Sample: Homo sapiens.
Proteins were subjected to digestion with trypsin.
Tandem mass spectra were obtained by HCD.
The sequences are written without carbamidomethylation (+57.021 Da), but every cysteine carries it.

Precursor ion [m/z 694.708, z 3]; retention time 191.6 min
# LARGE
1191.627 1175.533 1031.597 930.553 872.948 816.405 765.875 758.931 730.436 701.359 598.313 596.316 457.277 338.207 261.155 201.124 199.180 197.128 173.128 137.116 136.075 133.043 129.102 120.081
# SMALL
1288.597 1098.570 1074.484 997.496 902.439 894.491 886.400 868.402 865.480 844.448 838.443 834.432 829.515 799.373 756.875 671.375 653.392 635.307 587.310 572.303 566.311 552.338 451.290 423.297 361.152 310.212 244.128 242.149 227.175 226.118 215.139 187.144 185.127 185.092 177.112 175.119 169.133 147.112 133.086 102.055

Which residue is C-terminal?
Lysine (K)

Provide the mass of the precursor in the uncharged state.
2081.102 Da, i.e. (m/z − 1.00728) × 3.

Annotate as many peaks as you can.
147.112 is y1 | 261.155 is y2 | 457.277 is y4 | 572.303 is y5 | 671.375 is y6 | 834.432 is y7 | 997.496 is y8 | 701.359 is y12^2 | 765.875 is y13^2 | 816.405 is y14^2 | 872.948 is y15^2 | 338.207 is b3 | 451.290 is b4 | 552.338 is b5 | 129.102 is y1-H2O | 244.128 is y2-NH3 | 756.875 is y13-H2O^2 | 197.128 is a2 | 310.212 is a3 | 423.297 is a4 | 187.144 is int(LT-CO) | 199.180 is int(LL-CO) | 215.139 is int(LT) | 227.175 is int(LL) | 102.055 is immonium E | 136.075 is immonium Y

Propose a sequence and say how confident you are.
(-17.03)-QLLLTEGPHLYYVDPVNK (prob. 90%)

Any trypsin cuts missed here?
No site was missed.

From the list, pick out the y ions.
y1, y2, y4, y5, y6, y7, y8, y12, y13, y14 and y15.

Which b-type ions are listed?
b3, b4 and b5.